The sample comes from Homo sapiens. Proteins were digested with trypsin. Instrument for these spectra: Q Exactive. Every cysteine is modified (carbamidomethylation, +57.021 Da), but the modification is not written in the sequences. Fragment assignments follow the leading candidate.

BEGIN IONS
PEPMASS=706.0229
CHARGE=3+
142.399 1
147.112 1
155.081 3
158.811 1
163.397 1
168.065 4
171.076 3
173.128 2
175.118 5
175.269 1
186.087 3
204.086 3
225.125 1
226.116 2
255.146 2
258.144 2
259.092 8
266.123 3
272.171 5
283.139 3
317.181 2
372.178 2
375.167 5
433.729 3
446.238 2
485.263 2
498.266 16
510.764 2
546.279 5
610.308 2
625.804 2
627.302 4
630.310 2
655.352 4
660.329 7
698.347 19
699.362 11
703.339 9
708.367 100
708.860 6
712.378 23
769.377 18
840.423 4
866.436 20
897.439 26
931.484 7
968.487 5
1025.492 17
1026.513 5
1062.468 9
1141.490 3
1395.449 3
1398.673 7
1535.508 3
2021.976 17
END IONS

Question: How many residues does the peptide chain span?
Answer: 24 residues.

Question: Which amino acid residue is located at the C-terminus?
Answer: R = arginine.

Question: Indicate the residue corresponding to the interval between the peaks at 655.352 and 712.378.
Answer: The gap equals 57.026 and corresponds to glycine (G), which has a residue mass of 57.021.

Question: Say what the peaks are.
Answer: y1 +R 175.118 | y2 +P 272.171 | y4 +PE 498.266 | y5 +E 627.302 | y6 +A 698.347 | y7 +A 769.377 | y8 +A 840.423 | y9 +G 897.439 | y10 +A 968.487 | y11 +G 1025.492 | y14(2+) +PGA 625.804 | b7 655.352 | b8 +G 712.378 | b10 +PG 866.436 | b10(2+) 433.729 | b12(2+) +PG 510.764 | b13(2+) +A 546.279 | b15(2+) +GA 610.308 | y2-NH3 255.146 | b16-NH3(2+) 630.310 | int. GP 155.081 | int. GAG 186.087 | int. AGP 226.116 | int. AGPG 283.139

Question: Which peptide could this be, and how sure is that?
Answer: LRGDAAAGPGPGAGAGAAAEPEPR (near certain, 99%)